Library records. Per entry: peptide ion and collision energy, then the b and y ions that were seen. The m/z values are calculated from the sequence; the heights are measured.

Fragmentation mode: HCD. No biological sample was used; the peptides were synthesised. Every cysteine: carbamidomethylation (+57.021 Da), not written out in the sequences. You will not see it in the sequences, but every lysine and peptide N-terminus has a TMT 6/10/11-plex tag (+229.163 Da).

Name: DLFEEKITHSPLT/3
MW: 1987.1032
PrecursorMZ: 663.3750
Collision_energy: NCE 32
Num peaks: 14
233.150 10 y2
330.202 91 y3
345.197 15 b1
417.234 31 y4
458.281 4 b2
605.350 11 b3
610.850 34 b6^2
655.341 11 y6
667.392 55 b7^2
717.916 74 b8^2
734.392 10 b4
786.445 66 b9^2
822.464 10 y12^2
829.961 100 b10^2

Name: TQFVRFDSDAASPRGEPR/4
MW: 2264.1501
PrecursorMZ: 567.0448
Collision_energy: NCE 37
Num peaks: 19
175.119 21 y1
272.172 100 y2
431.261 6 b5^2
458.236 6 y4
459.276 12 b2
470.752 29 y9^2
562.309 21 b7^2
571.781 15 y11^2
603.314 6 b14^3
606.345 15 b3
629.295 6 y12^2
663.338 56 b9^2
665.336 62 b16^3
697.687 3 b17^3
698.857 15 b10^2
702.829 9 y13^2
705.413 3 b4
734.375 12 b11^2
777.891 6 b12^2

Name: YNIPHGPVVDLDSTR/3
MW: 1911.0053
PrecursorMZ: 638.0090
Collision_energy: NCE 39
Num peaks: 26
175.119 12 y1
276.167 3 y2
363.199 34 y3
393.234 8 b1
427.740 16 b5^2
456.250 14 b6^2
478.226 5 y4
501.267 2 y9^2
504.777 3 b7^2
507.276 83 b2
554.311 6 b8^2
591.310 29 y5
598.307 3 y11^2
620.361 100 b3
661.359 5 b10^2
706.337 15 y6
717.413 4 b4
775.414 1 b12^2
805.405 19 y7
854.472 7 b5
904.473 7 y8
911.494 3 b6
1001.526 19 y9
1058.548 26 y10
1195.607 5 y11
1292.659 2 y12

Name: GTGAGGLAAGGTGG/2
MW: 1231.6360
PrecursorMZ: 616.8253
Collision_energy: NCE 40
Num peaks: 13
133.061 8 y2
234.108 7 y3
287.192 4 b1
388.239 4 b2
445.261 6 b3
516.298 10 b4
573.319 9 b5
630.341 100 b6
743.425 58 b7
814.462 33 b8
885.499 10 b9
942.521 6 b10
999.542 2 b11